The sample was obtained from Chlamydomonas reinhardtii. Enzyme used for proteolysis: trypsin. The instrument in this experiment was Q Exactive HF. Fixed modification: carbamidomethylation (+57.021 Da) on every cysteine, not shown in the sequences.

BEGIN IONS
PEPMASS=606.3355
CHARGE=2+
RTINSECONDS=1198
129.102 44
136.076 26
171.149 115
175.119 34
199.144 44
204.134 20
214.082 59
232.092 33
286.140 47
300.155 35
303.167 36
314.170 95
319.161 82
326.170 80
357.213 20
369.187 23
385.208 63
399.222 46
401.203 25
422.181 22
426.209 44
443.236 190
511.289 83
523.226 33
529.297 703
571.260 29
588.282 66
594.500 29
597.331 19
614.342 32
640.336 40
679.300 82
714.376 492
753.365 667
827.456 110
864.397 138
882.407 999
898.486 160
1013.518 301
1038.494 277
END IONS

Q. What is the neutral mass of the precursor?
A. 1210.656 Da; that is (m/z − 1.00728) times 2.

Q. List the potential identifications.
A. VVDALGQPIDGK
Assignment confidence: 0.99

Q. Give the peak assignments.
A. y2 (204.134), y3 (319.161), y5 (529.297), y7 (714.376), y8 (827.456), y10 (1013.518), b2 (199.144), b3 (314.170), b4 (385.208), y1-H2O (129.102), y5-H2O (511.289), a2 (171.149), a4 (357.213), parent-H2O++ (597.331), internal VDA (286.140), internal DAL (300.155), internal PID (326.170), internal VDAL (399.222)
Further peaks fit a co-eluting peptide: SSGVEFYGPNR/2 at m/z 606.78, with y1 (175.119), b3 (232.092), y4 (443.236), y6 (753.365), y7 (882.407), y9 (1038.494)